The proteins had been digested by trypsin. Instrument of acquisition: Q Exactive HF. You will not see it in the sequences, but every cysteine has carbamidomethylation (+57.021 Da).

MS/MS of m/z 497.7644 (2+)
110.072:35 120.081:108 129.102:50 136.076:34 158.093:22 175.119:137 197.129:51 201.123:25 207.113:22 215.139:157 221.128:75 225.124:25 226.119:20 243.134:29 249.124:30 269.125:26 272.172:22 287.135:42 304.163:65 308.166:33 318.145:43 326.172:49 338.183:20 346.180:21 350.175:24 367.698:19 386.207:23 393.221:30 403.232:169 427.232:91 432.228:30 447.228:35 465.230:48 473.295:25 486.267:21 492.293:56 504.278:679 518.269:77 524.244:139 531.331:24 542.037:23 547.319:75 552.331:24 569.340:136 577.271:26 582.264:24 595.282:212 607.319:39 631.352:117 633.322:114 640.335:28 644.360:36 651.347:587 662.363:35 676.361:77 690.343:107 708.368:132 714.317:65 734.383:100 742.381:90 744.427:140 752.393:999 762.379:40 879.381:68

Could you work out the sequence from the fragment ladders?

The precursor's neutral mass is 993.514 Da, given m/z 497.7644 and charge 2+.

We read the y series from the C-terminus, starting from water plus a proton (19.018):
y1 175.119: +156.101 = R
y2 304.163: +129.044 = E
y3 403.232: +99.069 = V
y4 504.278: +101.046 = T
y5 651.347: +147.069 = F
y6 752.393: +101.046 = T
The whole peptide (MH+) lies 242.13 above the last y ion, matching a gap consistent with E + L/I, or K + N

Partial sequence: <242.13>TFTVER.

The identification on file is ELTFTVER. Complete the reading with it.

The gap of 242.13 is EL, calculated 242.127.
Its calculated mass is 993.513 Da, and the precursor gives 993.514.

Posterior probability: 99%
Annotation: y1 at 175.119, y2 at 304.163, y3 at 403.232, y4 at 504.278, y5 at 651.347, y6 at 752.393, b2 at 243.134, y1-NH3 at 158.093, y2-NH3 at 287.135, y3-NH3 at 386.207, y4-H2O at 486.267, y6-H2O at 734.383, y6-H2O 2+ at 367.698, b2-H2O at 225.124, a2 at 215.139, TV internal at 201.123, TF-CO internal at 221.128, TF internal at 249.124, immonium F at 120.081